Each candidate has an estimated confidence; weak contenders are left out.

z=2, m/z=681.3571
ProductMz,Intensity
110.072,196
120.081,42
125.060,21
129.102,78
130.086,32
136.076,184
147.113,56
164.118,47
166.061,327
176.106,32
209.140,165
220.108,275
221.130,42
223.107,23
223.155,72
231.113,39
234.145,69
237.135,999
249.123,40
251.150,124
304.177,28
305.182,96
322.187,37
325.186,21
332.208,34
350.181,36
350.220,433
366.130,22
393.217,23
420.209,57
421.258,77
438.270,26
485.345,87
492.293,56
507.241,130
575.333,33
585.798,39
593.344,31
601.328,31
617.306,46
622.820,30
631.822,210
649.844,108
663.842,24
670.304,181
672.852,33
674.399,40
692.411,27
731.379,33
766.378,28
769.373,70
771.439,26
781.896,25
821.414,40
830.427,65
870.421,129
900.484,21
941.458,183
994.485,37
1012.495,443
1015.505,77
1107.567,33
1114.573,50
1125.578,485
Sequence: VHLAATVYSDASK [0.99]
Modified residues: none | Theoretical neutral mass: 1360.6987 Da | Error: +0.7 ppm | Backbone bonds with an ion: 12 of 12 | Protein: Alpha-2-macroglobulin family N-region (PBR_0909, D8DVA9) | Location: 481-493 | Organism: Segatella baroniae | Order not fixed by the main ion series: none
Peak assignments:
| m/z | ion |
|---|---|
| 147.113 | y1 |
| 234.145 | y2 |
| 305.182 | y3 |
| 420.209 | y4 |
| 507.241 | y5 |
| 670.304 | y6 |
| 769.373 | y7 |
| 870.421 | y8 |
| 941.458 | y9 |
| 1012.495 | y10 |
| 1125.578 | y11 |
| 631.822 | y12^2+ |
| 237.135 | b2 |
| 350.220 | b3 |
| 421.258 | b4 |
| 492.293 | b5 |
| 593.344 | b6 |
| 692.411 | b7 |
| 129.102 | y1-H2O |
| 130.086 | y1-NH3 |
| 994.485 | y10-H2O |
| 1107.567 | y11-H2O |
| 622.820 | y12-H2O^2+ |
| 332.208 | b3-H2O |
| 575.333 | b6-H2O |
| 674.399 | b7-H2O |
| 209.140 | a2 |
| 223.155 | HL-CO internal |
| 251.150 | HL internal |
| 322.187 | HLA internal |
| 366.130 | YSD internal |
| 110.072 | Imm-H |
| 136.076 | Imm-Y |
Apparently also in the isolation window: FTVDENGDPIKK, 2+, precursor 681.85. Ions: b2 249.123, y4 485.345, y7 771.439, y8 900.484, y9 1015.505, y10 1114.573

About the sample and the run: Organism of origin: Segatella baroniae B14. Sample conditions: strain: B14; material: cells; medium: M2-B. The digest was prepared with trypsin. Mass spectrometer: Q Exactive HF. Fragmentation method: HCD.